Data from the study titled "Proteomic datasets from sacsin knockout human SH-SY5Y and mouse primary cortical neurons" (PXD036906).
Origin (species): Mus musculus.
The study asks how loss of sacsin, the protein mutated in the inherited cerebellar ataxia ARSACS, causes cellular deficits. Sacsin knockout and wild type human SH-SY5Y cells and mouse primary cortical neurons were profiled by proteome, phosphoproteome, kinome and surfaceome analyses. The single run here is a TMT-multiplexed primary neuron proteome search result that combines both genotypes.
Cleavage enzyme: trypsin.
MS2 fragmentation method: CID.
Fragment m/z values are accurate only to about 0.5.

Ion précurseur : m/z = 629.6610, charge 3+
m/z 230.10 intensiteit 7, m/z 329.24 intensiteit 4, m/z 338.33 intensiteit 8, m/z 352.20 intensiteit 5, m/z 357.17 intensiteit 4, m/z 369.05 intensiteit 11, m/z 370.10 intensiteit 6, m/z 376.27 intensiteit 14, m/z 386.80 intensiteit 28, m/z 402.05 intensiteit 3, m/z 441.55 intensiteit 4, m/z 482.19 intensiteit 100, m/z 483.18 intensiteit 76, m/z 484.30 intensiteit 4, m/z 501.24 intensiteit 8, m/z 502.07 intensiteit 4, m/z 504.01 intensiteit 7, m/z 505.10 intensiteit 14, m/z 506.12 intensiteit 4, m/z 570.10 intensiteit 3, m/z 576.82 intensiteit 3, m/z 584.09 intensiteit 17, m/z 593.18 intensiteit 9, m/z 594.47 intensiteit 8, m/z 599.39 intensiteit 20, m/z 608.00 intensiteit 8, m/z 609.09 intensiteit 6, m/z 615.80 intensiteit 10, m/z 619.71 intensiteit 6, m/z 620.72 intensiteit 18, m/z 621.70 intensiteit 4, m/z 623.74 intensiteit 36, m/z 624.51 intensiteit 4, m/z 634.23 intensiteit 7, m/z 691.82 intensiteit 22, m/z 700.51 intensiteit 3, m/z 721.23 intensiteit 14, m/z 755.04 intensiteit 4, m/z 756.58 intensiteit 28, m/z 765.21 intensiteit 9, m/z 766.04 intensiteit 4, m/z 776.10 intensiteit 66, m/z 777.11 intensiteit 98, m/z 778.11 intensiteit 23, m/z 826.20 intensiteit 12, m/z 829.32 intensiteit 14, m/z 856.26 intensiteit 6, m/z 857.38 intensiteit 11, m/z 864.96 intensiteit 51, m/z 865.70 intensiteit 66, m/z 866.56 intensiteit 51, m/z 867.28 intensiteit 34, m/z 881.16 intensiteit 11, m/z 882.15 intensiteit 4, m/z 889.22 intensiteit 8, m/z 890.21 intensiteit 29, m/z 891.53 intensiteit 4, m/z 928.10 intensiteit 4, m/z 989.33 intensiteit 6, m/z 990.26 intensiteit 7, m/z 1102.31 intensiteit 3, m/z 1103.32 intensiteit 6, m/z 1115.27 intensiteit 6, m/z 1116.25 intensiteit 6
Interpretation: (tmt)-SALRDAYC(cam)SEEK(tmt)
P(correct): 99%
Mods: a TMT 6/10/11-plex tag on the N-terminus, carbamidomethylation on C8 and a TMT 6/10/11-plex tag on K12 | Chemical formula: C74[13C]8H133N19[15N]2O27S | Calculated monoisotopic mass: 1885.9610 Da | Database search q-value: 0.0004 | Precursor neutral mass: 1885.961 Da
Fragment annotation:
ion	m/z
parent-H2O+++	623.74
b(5)++	386.80
b(11)++	756.58
b(10)++	691.82
b(8)++	584.09
y(4)	721.23
y(1)	376.27
y(2)	505.10
y(5)	881.16
y(8)++	615.80
b(3)	501.24
y(3)	634.23
y(7)	1115.27
y(2) 13C	506.12
y(5) 13C	882.15
b(4)++	329.24